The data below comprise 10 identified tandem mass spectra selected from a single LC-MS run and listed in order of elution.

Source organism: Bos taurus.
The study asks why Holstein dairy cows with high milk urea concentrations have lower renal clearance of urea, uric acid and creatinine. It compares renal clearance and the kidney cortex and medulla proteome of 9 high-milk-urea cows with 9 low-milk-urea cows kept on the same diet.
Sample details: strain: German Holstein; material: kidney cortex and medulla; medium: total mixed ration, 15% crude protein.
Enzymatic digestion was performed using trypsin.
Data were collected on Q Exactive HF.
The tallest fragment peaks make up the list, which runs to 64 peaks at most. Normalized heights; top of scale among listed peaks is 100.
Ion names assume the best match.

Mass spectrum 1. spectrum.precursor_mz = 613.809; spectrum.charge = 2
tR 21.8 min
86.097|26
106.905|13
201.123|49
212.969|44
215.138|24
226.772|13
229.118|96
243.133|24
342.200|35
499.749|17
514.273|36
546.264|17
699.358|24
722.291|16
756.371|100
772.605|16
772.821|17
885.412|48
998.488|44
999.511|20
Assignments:
y5	514.273
y7	699.358
y8	756.371
y9	885.412
y10	998.488
y10++	499.749
b2	229.118
b3	342.200
a2	201.123
internal EL-CO	215.138
internal EL	243.133
imm. L/I	86.097
Top hit: VELEGGQGPGQR
Posterior probability: 90%
Bonds covered: 5 of 11

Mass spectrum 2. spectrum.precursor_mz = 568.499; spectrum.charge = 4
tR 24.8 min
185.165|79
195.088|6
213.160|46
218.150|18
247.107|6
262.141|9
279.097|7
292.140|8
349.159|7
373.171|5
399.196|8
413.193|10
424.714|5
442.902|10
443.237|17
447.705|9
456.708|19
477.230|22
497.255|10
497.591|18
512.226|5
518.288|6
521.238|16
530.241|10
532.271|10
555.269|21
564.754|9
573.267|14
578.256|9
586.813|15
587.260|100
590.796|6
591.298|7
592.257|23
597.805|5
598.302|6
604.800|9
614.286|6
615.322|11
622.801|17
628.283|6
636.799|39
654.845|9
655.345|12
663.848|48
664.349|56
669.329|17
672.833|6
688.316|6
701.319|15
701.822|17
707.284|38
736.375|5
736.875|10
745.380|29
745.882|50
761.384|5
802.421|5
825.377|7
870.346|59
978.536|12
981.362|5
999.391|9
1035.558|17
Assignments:
y2	262.141
y4	477.230
y5	592.257
y6	707.284
y7	870.346
y8	999.391
b6	688.316
b7	825.377
b7++	413.193
b8++	456.708
b9++	530.241
b10++	587.260
b11++	636.799
b12++	701.319
y3-NH3	373.171
b7-CH4SO	761.384
b8-H2O++	447.705
b9-H2O++	521.238
b10-H2O++	578.256
b11-NH3++	628.283
b12++ iso1	701.822
Top hit: RM[Oxidation]VNNGHSFNVEYDDSQDK
Posterior probability: 99%
Bonds covered: 11 of 18
Looks chimeric with: VIYPGHGPVIHNAEAK/3 at m/z 567.97, with b2 213.160, y2 218.150, y5 532.271, y6 669.329, y9 978.536, y10 1035.558

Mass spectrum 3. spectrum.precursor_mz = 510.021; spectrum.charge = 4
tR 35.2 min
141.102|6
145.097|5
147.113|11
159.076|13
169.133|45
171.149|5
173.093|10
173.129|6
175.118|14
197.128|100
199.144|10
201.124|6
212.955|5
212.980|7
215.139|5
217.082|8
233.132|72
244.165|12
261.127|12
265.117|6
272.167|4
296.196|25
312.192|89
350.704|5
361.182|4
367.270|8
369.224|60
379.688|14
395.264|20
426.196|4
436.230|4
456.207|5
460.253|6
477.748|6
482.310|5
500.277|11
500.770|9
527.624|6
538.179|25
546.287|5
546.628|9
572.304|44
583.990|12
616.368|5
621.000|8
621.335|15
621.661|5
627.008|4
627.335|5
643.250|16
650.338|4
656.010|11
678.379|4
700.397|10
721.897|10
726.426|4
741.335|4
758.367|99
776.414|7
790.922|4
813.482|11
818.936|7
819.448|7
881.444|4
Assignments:
y1	147.113
y5	572.304
y6	700.397
y6++	350.704
y7	813.482
y12++	678.379
y13++	721.897
y15++	818.936
y15+++	546.287
y16+++	583.990
y17+++	627.008
y18+++	656.010
b2	159.076
Top hit: ASELGHSLNESVLKPAQEK
Posterior probability: 99%
Bonds covered: 10 of 18

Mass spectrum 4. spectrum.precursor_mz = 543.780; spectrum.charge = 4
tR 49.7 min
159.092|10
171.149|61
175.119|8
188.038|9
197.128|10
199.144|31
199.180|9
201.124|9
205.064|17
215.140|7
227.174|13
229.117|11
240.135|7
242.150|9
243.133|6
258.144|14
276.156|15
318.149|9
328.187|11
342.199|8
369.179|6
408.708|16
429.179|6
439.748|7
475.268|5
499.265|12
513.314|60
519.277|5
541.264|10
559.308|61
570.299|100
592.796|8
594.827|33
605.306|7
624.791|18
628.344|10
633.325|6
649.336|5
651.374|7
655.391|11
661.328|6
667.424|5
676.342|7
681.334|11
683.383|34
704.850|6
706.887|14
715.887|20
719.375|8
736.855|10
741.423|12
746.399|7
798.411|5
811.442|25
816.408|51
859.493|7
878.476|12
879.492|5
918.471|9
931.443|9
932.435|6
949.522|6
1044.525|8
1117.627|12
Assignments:
y2	276.156
y4	519.277
y7	816.408
y7++	408.708
y8	931.443
y9	1044.525
y11++	624.791
y12++	681.334
b4	499.265
b5	570.299
b6	683.383
b6++	342.199
b7	811.442
y2-H2O	258.144
y11-CH4SO++	592.796
y12-CH4SO++	649.336
y13-NH3++	736.855
a6	655.391
internal LGM[Oxidation]	318.149
internal PAEKD	541.264
Top hit: NRDLAIQLGM[Oxidation]LDPAEKDEK
Posterior probability: 99%
Bonds covered: 10 of 18
Looks chimeric with: VVEIAPAAHLDPQLR/3 at m/z 543.64, with y1 175.119, b2 199.144, b3 328.187, y4 513.314, y5 628.344, y6 741.423, y8 949.522

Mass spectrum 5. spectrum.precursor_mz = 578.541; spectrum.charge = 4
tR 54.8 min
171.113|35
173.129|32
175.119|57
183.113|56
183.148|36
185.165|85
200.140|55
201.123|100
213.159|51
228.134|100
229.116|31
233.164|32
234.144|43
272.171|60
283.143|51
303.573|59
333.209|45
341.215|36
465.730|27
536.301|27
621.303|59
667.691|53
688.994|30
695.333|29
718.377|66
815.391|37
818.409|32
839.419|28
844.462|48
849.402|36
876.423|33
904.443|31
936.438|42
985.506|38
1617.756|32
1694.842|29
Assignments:
y2	234.144
y3	333.209
y13++	718.377
y15++	849.402
y16++	936.438
y18+++	695.333
b3	228.134
b4	341.215
a3	200.140
Top hit: GAVLVC[Propionamide]DM[Oxidation]SSNFLSRPVDVSK
Posterior probability: 90%
Bonds covered: 7 of 20

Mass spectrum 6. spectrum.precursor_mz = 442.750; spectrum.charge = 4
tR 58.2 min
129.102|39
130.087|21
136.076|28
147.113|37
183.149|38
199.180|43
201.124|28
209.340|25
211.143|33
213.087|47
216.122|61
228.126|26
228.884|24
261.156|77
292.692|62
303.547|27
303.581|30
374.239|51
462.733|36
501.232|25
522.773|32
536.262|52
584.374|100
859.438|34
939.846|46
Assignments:
y1	147.113
y2	261.156
y3	374.239
y5	584.374
y5++	292.692
b8++	462.733
b9++	536.262
y1-H2O	129.102
y1-NH3	130.087
internal LP-CO	183.149
internal LP	211.143
internal PD	213.087
Top hit: VFHEKAPDFLPLLNK
Posterior probability: 90%
Bonds covered: 6 of 14

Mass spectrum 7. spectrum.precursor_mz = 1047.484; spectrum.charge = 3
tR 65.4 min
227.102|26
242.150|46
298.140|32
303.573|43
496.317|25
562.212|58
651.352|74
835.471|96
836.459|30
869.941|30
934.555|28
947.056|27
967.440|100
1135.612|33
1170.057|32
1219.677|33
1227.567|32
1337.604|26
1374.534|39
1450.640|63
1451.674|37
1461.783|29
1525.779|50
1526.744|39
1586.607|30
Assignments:
y5	651.352
y7	835.471
y8	934.555
y10	1135.612
y14	1525.779
y16++	869.941
b3	242.150
internal APE	298.140
internal PEGYD	562.212
Top hit: VAAPEGYDC[Propionamide]YFDNVGGEFSNVAITQM[Oxidation]KK
Posterior probability: 90%
Bonds covered: 7 of 27

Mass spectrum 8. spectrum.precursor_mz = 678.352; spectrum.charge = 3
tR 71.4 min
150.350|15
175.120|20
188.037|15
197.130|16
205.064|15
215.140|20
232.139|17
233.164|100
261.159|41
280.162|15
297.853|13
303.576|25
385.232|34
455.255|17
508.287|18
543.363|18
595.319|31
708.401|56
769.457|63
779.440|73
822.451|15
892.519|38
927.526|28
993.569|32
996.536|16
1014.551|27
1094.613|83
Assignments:
y1	175.120
y5	543.363
y7	769.457
y7++	385.232
y9	927.526
y10	1014.551
b2	205.064
Top hit: GM[Oxidation]PFSELAGLSGTPEGLVVR
Posterior probability: 90%
Bonds covered: 6 of 19
Looks chimeric with: FITTLAISYLGR/2 at m/z 677.89, with y2 232.139, b2 261.159, y4 508.287, y5 595.319, y6 708.401, y7 779.440, y9 993.569

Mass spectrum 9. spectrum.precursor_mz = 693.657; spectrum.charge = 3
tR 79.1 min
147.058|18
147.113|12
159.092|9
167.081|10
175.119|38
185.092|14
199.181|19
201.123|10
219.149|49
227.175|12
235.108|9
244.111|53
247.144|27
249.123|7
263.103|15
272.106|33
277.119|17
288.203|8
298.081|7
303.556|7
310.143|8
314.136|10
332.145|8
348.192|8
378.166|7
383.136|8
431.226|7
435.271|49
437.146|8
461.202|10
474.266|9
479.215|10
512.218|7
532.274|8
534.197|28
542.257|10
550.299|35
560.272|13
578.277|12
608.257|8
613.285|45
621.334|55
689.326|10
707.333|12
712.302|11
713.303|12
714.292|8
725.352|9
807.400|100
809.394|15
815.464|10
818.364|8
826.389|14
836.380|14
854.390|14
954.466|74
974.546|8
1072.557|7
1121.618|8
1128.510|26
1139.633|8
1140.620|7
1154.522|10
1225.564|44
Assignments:
y1	175.119
y2	288.203
y3	435.271
y4	550.299
y5	621.334
y7	807.400
y8	954.466
y9	1128.510
y10	1225.564
y10++	613.285
b2	247.144
b3	348.192
b5	578.277
b6	725.352
b7	854.390
b4-H2O	431.226
b5-H2O	560.272
b6-H2O	707.333
b7-H2O	836.380
a2	219.149
internal VT	201.123
internal FD-CO	235.108
internal PC[Propionamide]-CO	244.111
internal EF-CO	249.123
internal FD	263.103
internal PC[Propionamide]	272.106
internal EF	277.119
internal TTE-H2O	314.136
internal TTE	332.145
internal TEF	378.166
internal C[Propionamide]FD	437.146
internal TTEF	479.215
internal PC[Propionamide]FD	534.197
Top hit: FVTTEFEPC[Propionamide]FDAADFIR
Posterior probability: 99%
Bonds covered: 13 of 16

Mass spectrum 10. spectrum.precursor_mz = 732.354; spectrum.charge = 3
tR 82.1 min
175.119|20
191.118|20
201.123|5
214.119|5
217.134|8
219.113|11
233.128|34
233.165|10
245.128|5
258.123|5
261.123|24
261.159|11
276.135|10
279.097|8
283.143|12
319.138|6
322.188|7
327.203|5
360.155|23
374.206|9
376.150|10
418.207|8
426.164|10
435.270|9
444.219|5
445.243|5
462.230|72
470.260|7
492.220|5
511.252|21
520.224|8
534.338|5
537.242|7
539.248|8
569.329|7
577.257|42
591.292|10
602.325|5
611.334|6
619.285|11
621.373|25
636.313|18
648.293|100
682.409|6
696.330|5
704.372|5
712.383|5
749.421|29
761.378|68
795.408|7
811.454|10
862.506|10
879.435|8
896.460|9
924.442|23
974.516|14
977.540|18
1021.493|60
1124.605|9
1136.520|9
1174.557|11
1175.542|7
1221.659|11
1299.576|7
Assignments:
y1	175.119
y4	462.230
y5	577.257
y6	648.293
y7	761.378
y8	924.442
y9	1021.493
y9++	511.252
y10	1136.520
y11	1299.576
b2	219.113
b3	276.135
b5	537.242
b6	636.313
b8	896.460
b10	1174.557
y4-H2O	444.219
b3-H2O	258.123
b5-NH3	520.224
b6-NH3	619.285
b8-NH3	879.435
a2	191.118
internal NV	214.119
internal PY-CO	233.128
internal LF-CO	233.165
internal PY	261.123
internal LF	261.159
internal YD	279.097
internal GFN	319.138
internal NVL	327.203
internal PYL	374.206
internal YDP	376.150
internal GFNV	418.207
internal FYD	426.164
internal PYLA	445.243
internal LFYD	539.248
Top hit: AFGFNVLFYDPYLADGTER
Posterior probability: 99%
Bonds covered: 13 of 18
Looks chimeric with: VPTTGIIEYPFDLQSVIFR/3 at m/z 732.40, with y2 322.188, y3 435.270, y4 534.338, b6 569.329, y5 621.373, b7 682.409, b8 811.454, b9 974.516, y8 977.540, y9 1124.605, y10 1221.659